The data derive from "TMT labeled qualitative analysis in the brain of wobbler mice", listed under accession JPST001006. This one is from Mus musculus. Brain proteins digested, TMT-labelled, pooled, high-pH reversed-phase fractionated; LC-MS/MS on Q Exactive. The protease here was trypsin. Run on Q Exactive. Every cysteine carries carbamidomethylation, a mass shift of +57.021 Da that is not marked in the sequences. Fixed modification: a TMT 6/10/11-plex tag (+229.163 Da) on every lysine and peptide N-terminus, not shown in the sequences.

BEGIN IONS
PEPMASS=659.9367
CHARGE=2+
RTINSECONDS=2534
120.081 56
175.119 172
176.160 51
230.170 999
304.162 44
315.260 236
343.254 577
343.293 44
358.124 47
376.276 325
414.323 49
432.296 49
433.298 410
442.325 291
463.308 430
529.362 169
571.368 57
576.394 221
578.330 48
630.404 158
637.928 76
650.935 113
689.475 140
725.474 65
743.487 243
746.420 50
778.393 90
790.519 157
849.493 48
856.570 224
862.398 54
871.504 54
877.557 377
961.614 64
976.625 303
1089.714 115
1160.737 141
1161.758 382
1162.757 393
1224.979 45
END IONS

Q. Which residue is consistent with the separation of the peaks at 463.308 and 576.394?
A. The gap equals 113.086 and corresponds to leucine or isoleucine (L/I), which has a residue mass of 113.084.

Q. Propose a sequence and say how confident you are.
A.
  LVSTLISK (confidence 99%)

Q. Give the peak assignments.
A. intact tag = 230.17, a1+ = 315.26, b1+ = 343.25, y1+ = 376.28, a2+ = 414.32, b2+ = 442.33, y2+ = 463.31, b3+ = 529.36, y3+ = 576.39, b4+ = 630.40, precursor-H2O++ = 650.94, y4+ = 689.48, b5-H2O+ = 725.47, b5+ = 743.49, y5+ = 790.52, b6+ = 856.57, y6+ = 877.56, y7+ = 976.63

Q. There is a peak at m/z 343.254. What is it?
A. That peak, m/z 343.254, is b1+: the first residue (L), charge 1+.

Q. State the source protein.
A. Importin-9 (Ipo9, Q91YE6), residues 766 to 773.

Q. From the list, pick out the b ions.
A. b1, b2, b3, b4, b5 and b6.

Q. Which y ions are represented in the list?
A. y1, y2, y3, y4, y5, y6 and y7.